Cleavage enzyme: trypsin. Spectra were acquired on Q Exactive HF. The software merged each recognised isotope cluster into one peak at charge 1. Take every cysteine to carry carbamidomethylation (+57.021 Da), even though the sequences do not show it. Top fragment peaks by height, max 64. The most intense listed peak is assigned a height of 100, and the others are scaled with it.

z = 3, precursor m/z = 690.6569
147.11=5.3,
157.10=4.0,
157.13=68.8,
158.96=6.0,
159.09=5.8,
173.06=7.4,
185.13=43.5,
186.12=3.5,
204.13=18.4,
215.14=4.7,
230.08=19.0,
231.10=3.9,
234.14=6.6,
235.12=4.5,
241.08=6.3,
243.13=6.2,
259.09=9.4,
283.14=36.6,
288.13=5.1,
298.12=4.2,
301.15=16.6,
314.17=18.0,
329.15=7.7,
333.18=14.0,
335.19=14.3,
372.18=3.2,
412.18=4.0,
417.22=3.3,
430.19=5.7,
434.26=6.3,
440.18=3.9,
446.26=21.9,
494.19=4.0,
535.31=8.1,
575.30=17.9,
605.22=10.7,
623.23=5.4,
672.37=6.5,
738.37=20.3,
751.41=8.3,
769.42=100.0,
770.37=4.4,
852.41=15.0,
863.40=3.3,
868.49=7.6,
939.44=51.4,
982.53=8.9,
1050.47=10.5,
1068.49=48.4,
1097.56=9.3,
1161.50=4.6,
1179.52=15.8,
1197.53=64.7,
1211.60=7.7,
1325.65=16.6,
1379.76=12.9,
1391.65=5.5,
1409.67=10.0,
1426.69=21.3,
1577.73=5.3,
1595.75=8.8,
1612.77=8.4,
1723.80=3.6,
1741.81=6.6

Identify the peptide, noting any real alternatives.
GDGVEWTNNDNVPHTVTSK
Estimated probability: 0.99

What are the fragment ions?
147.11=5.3 y(1),
157.10=4.0 none,
157.13=68.8 none,
158.96=6.0 none,
159.09=5.8 none,
173.06=7.4 b(2),
185.13=43.5 none,
186.12=3.5 none,
204.13=18.4 none,
215.14=4.7 none,
230.08=19.0 b(3),
231.10=3.9 none,
234.14=6.6 y(2),
235.12=4.5 none,
241.08=6.3 none,
243.13=6.2 none,
259.09=9.4 none,
283.14=36.6 none,
288.13=5.1 none,
298.12=4.2 none,
301.15=16.6 a(4),
314.17=18.0 none,
329.15=7.7 b(4),
333.18=14.0 none,
335.19=14.3 y(3),
372.18=3.2 none,
412.18=4.0 none,
417.22=3.3 none,
430.19=5.7 none,
434.26=6.3 y(4),
440.18=3.9 b(5)-H2O,
446.26=21.9 none,
494.19=4.0 none,
535.31=8.1 y(5),
575.30=17.9 none,
605.22=10.7 none,
623.23=5.4 none,
672.37=6.5 y(6),
738.37=20.3 none,
751.41=8.3 y(7)-H2O,
769.42=100.0 y(7),
770.37=4.4 none,
852.41=15.0 none,
863.40=3.3 none,
868.49=7.6 y(8),
939.44=51.4 none,
982.53=8.9 y(9),
1050.47=10.5 none,
1068.49=48.4 none,
1097.56=9.3 y(10),
1161.50=4.6 none,
1179.52=15.8 none,
1197.53=64.7 none,
1211.60=7.7 y(11),
1325.65=16.6 y(12),
1379.76=12.9 none,
1391.65=5.5 none,
1409.67=10.0 y(13)-NH3,
1426.69=21.3 y(13),
1577.73=5.3 none,
1595.75=8.8 y(14)-NH3,
1612.77=8.4 y(14),
1723.80=3.6 y(15)-H2O,
1741.81=6.6 y(15)

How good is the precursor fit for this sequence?
Calculated m/z 690.6556 implies an error of +1.9 ppm.